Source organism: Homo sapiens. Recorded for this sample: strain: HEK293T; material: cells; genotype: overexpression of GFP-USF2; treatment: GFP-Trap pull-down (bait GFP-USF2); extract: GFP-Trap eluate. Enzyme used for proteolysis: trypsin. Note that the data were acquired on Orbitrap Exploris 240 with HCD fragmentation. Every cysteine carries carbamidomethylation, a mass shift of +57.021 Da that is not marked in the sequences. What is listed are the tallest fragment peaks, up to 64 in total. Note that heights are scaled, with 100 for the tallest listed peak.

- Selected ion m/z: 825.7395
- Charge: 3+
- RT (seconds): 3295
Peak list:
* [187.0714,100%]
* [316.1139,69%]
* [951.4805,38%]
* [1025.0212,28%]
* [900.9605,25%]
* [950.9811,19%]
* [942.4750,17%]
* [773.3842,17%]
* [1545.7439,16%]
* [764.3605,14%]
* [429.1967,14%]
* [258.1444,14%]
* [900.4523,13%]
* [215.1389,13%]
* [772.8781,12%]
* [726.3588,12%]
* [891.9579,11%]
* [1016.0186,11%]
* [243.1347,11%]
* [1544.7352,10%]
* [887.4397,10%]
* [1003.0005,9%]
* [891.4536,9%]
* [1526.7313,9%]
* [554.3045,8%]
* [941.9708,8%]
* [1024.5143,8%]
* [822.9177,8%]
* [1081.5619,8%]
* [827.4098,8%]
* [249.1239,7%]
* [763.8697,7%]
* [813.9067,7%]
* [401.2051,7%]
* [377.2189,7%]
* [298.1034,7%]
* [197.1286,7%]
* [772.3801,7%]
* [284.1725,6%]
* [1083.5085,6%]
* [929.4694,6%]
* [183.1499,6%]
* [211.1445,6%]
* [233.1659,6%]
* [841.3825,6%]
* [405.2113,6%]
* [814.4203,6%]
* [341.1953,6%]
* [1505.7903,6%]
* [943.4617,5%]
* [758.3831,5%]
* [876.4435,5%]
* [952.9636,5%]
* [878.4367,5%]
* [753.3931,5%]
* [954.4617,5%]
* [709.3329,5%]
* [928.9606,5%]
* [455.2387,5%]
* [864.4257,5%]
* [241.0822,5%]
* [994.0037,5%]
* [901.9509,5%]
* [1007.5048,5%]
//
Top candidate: no peptide assigned
Observed mass: 2474.197 Da